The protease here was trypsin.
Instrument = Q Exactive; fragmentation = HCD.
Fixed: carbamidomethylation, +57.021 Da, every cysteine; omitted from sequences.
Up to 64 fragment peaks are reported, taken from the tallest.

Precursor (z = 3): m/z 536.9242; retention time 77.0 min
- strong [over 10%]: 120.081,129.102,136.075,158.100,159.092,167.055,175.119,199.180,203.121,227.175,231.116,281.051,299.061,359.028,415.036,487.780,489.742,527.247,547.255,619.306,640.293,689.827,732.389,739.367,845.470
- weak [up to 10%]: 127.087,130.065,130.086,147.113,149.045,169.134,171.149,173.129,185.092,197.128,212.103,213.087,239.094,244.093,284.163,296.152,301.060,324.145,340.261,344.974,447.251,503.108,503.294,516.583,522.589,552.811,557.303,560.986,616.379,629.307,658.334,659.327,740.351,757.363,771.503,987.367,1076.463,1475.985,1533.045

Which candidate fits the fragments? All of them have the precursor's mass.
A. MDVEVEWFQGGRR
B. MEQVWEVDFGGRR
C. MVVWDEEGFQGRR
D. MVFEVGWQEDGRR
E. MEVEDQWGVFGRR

C: MVVWDEEGFQGRR.

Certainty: 0.99
Peaks accounted for: 175.119 = y1; 489.742 = y8^2+; 547.255 = y9^2+; 640.293 = y10^2+; 689.827 = y11^2+; 739.367 = y12^2+; 231.116 = b2; 203.121 = a2; 120.081 = imm F; 159.092 = imm W